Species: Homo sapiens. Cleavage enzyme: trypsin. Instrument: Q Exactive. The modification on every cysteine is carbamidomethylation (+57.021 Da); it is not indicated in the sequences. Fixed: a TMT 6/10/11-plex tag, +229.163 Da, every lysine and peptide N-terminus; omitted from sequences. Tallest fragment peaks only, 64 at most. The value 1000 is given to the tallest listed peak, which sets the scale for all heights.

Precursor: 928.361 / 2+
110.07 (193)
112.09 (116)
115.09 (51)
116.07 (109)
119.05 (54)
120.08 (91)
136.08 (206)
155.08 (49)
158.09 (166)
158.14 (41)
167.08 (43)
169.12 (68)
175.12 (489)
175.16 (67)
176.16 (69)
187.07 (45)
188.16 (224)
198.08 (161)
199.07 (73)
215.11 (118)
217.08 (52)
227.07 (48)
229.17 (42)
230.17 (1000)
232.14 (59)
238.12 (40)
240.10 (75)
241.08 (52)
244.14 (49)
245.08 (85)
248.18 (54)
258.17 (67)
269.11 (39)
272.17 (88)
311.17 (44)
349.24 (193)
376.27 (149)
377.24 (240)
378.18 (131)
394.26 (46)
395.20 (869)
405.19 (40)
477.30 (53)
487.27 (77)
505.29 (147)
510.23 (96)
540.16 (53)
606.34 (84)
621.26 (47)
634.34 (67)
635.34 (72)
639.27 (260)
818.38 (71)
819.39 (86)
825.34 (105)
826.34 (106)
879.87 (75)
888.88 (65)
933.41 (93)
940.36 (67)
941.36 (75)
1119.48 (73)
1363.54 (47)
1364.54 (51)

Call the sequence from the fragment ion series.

The precursor's neutral mass is 1854.707 Da, given m/z 928.361 and charge 2+.

From the C-terminus, the y series, with water plus one proton (19.018) as its origin:
y1 175.12: +156.10 = R
y2 232.14: +57.02 = G
y3 395.20: +163.06 = Y
y4 510.23: +115.03 = D
y5 639.27: +129.04 = E
y ion 825.34: +186.07 = possibly W, or A + D, or E + G
y ion 940.36: +115.02 = D
From the final y ion to the whole peptide (MH+): 915.35 = a gap, not read here

The b series goes from the N-terminus, and its starting value is a proton (1.007):
b1 377.24: +376.23 = F with the terminal +229.16
b2 505.29: +128.05 = Q
b3 634.34: +129.05 = E

Given the precursor mass, the b ion at 634.34 and the y ion at 940.36 break bonds that are 282.02 apart: a gap, not read here

What the steps support is FQE{282.02}D{186.07}EDYGR; they leave the rest open.

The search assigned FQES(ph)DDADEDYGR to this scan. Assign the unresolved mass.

282.02 = S(ph)D (calculated 282.025)
186.07 = AD (calculated 186.064)
Peptide mass: 1854.715 Da (calculated).

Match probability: 0.99
Fragment matches:
| m/z | ion |
|---|---|
| 175.12 | y(1) |
| 232.14 | y(2) |
| 395.20 | y(3) |
| 510.23 | y(4) |
| 639.27 | y(5) |
| 825.34 | y(7) |
| 940.36 | y(8) |
| 377.24 | b(1) |
| 505.29 | b(2) |
| 634.34 | b(3) |
| 158.09 | y(1)-NH3 |
| 215.11 | y(2)-NH3 |
| 378.18 | y(3)-NH3 |
| 621.26 | y(5)-H2O |
| 818.38 | b(5)-H3PO4 |
| 933.41 | b(6)-H3PO4 |
| 1119.48 | b(8)-H3PO4 |
| 1363.54 | b(10)-H3PO4 |
| 349.24 | a(1) |
| 477.30 | a(2) |
| 606.34 | a(3) |
| 187.07 | internal-DA |
| 217.08 | internal-DE-CO |
| 227.07 | internal-DE-H2O |
| 245.08 | internal-DE |
| 112.09 | immonium R-NH3 |
| 120.08 | immonium F |
| 136.08 | immonium Y |
| 230.17 | tag ion |
| 826.34 | y(7) isotope |
| 941.36 | y(8) isotope |
| 1364.54 | b(10)-H3PO4 isotope |